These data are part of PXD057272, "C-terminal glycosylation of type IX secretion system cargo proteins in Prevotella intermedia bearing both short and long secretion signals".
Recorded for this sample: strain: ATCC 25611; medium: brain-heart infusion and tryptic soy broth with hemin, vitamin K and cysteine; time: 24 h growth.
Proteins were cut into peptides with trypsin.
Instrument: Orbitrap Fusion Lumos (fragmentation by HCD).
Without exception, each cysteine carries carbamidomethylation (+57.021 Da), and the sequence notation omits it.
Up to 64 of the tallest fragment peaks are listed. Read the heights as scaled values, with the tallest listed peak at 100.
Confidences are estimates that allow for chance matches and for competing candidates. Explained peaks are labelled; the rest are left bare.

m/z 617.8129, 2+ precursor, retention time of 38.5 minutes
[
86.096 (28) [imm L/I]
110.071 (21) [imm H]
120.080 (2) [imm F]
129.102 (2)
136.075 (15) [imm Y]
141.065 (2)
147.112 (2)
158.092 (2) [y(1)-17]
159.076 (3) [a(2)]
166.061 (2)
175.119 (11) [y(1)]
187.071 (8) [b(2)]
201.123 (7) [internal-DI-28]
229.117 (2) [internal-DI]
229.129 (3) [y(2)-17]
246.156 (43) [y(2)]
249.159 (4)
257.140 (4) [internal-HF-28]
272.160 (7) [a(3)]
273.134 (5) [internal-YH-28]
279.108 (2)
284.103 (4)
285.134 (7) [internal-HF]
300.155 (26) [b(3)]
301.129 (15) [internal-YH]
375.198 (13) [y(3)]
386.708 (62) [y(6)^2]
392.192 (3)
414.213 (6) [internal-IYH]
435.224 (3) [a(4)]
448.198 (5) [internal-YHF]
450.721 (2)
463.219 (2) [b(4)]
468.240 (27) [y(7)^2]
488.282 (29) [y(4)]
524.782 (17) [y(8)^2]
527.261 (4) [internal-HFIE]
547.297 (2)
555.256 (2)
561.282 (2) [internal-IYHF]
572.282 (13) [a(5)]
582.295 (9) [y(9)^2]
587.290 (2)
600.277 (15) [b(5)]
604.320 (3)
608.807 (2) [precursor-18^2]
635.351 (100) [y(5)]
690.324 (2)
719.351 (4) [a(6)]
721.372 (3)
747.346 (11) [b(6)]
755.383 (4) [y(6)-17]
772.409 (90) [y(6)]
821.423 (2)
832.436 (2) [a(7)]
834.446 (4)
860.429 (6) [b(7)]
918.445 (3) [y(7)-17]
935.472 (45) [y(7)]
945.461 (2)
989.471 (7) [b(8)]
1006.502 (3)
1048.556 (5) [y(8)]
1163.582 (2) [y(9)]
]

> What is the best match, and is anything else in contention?
ADIYHFIEAR
Match confidence: 0.99

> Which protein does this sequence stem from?
Putative peptidyl-prolyl cis-trans isomerase (PIOMA14_I_1800, A0A0S3ULB6), residues 240 to 249; it is shared, with other genes numbering 11.